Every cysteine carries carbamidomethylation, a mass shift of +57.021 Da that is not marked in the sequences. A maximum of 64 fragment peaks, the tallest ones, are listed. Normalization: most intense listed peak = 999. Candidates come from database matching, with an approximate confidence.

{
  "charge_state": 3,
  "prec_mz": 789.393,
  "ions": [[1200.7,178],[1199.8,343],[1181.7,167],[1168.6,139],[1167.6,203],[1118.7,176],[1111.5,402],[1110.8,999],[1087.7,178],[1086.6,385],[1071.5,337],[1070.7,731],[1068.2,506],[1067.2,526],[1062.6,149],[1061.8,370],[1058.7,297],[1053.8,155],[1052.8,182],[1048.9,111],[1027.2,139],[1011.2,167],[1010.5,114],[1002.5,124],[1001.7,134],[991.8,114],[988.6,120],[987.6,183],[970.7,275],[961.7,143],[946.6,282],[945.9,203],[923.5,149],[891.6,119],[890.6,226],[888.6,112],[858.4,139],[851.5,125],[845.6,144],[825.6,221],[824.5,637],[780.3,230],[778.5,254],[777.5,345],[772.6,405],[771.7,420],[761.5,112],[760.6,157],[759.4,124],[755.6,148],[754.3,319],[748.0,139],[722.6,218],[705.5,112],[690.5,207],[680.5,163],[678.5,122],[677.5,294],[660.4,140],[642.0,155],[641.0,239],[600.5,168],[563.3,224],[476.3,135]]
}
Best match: LLSLSDTQEVIDEVM(+15.99)NSELSK
Assignment confidence: 99%
Lower-ranked matches: none
Modified residues: oxidation on M15
Elemental formula: C99H168N24O40S
Calculated monoisotopic mass: 2365.1570 Da
Explained intensity: 50%
Bonds covered: 15 of 20
Measured neutral mass: 2365.157 Da
Assignments:
mz,ion
476.3,y4
563.3,y5
600.5,b11^2
641.0,y11^2
660.4,y6-17
677.5,y6
678.5,y6 13C
690.5,y12^2
722.6,b13^2
824.5,y7
825.6,y7 13C
845.6,b15^2
858.4,b8
923.5,y8
970.7,y17^2
987.6,b9
988.6,b9 13C
1001.7,b18-18^2
1010.5,b18^2
1027.2,y18^2
1067.2,b19^2
1070.7,y19^2
1086.6,b10
1087.7,b10 13C
1110.8,b20^2
1167.6,y10
1168.6,y10 13C
1199.8,b11
1200.7,b11 13C

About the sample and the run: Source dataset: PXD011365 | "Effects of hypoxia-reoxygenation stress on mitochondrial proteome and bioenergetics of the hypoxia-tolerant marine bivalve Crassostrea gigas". Derived from Magallana gigas. Conditions of this sample: material: gill mitochondria; extract: phosphoprotein-enriched mitochondrial proteins. Proteolysis: trypsin. Fragment masses are of low resolution, good to about 0.5 m/z.